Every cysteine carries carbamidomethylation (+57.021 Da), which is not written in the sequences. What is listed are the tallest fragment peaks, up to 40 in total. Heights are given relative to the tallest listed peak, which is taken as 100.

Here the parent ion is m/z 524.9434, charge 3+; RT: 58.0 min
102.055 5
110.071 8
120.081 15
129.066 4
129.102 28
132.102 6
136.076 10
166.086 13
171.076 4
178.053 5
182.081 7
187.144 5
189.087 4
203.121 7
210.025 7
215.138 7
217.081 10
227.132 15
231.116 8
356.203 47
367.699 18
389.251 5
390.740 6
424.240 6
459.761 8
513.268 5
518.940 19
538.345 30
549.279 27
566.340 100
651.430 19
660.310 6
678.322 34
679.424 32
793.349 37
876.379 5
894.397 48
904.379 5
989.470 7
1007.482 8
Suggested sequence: RAAGPLLTDECRTL
Confidence: high
Formula: C65H113N21O22S
Calculated monoisotopic mass: 1571.8090 Da
Explained intensity: 75%
Backbone bonds with an ion: 9 of 13
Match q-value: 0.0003
Protein match: ADP-ribose glycohydrolase MACROD1 (MACROD1, Q9BQ69)
Organism: Homo sapiens
Neutral mass: 1571.808 Da
Order not shown by the fragments: R1-G4, R12-T13
Peak annotations:
- 132.102: y1
- 389.251: y3
- 549.279: y4
- 678.322: y5
- 793.349: y6
- 894.397: y7
- 1007.482: y8
- 356.203: b4
- 227.132: b5^2+
- 566.340: b6
- 679.424: b7
- 390.740: b8^2+
- 215.138: y2-H2O
- 660.310: y5-H2O
- 876.379: y7-H2O
- 989.470: y8-H2O
- 538.345: a6
- 651.430: a7
- 518.940: precursor-H2O^3+
- 129.066: internal-AG
- 189.087: internal-TD-CO
- 217.081: internal-TD
- 102.055: E immonium

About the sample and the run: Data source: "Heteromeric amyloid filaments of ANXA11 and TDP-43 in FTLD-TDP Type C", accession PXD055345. The specimen is from Homo sapiens. The sample: material: prefrontal cortex, sarkosyl-insoluble filament extract; clinical group: FTLD-TDP type C; extract: sarkosyl-insoluble, chymotrypsin digest; fraction: 3. The digestion used chymotrypsin. Precursors were fragmented using HCD; instrument: Q Exactive Plus.